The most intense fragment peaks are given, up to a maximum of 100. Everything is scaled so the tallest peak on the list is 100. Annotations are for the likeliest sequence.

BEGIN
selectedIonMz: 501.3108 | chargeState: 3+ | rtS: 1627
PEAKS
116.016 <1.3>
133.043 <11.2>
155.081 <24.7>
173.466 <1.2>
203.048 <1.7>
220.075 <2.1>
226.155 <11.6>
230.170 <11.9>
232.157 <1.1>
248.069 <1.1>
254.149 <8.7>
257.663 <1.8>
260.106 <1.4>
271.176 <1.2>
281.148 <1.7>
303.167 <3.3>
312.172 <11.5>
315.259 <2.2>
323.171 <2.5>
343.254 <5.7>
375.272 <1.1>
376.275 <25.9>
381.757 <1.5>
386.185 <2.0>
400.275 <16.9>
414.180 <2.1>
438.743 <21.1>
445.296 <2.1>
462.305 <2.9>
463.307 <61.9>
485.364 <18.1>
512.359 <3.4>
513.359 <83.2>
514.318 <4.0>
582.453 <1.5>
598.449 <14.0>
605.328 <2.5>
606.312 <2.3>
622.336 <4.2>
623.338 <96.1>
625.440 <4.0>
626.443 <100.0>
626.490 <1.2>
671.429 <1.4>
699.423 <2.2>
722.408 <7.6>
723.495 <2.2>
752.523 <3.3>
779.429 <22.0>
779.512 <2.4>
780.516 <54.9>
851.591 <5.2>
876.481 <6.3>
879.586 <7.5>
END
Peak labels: 626.443: b4 | 623.338: y3 | 513.359: b3 | 463.307: y2 | 780.516: b6 | 376.275: y1 | 155.081: PG internal | 779.429: y5 | 438.743: y6^2 | 485.364: a3 | 400.275: b2 | 598.449: a4 | 230.170: tag ion | 312.172: y3^2 | 133.043: Imm-C(cam) | 254.149: PGV internal | 722.408: y4 | 879.586: b7 | 876.481: y6 | 343.254: b1 | 851.591: a7 | 303.167: y3-H2O^2 | 752.523: a6 | 605.328: y3-H2O | 606.312: y3-NH3 | 723.495: b5 | 315.259: a1 | 445.296: y2-H2O | 220.075: C[Carbamidomethyl]S-CO internal | 414.180: PGVC[Carbamidomethyl] internal | 260.106: VC[Carbamidomethyl] internal | 232.157: y2^2 | 248.069: C[Carbamidomethyl]S internal
First choice: [TMT6plex]-LGLLPGVC[Carbamidomethyl]SK[TMT6plex], 0.99
PTMs: a TMT 6/10/11-plex tag on the N-terminus, carbamidomethylation on C8 and a TMT 6/10/11-plex tag on K10
Molecular formula: C62[13C]8H122N14[15N]2O17S
Bonds covered: 9 of 9
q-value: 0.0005
From protein: ATP synthase subunit 5, mitochondrial (CTHT_0005850, G0RY90)
Position in protein: 128-137
Neutral mass: 1500.911 Da
Order taken from the database: none

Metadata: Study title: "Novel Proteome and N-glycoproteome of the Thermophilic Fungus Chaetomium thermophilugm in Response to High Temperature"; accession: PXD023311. Sampled organism(s): Thermochaetoides thermophila. Experimental condition: strain: CGMCC 3.17990; material: mycelium; medium: CCM medium; time: 3 days growth; temperature: 30, 50 and 55 °C mixed in one TMT set; fraction: 16. Protein digestion was performed with trypsin. These are HCD spectra acquired on Q Exactive Plus.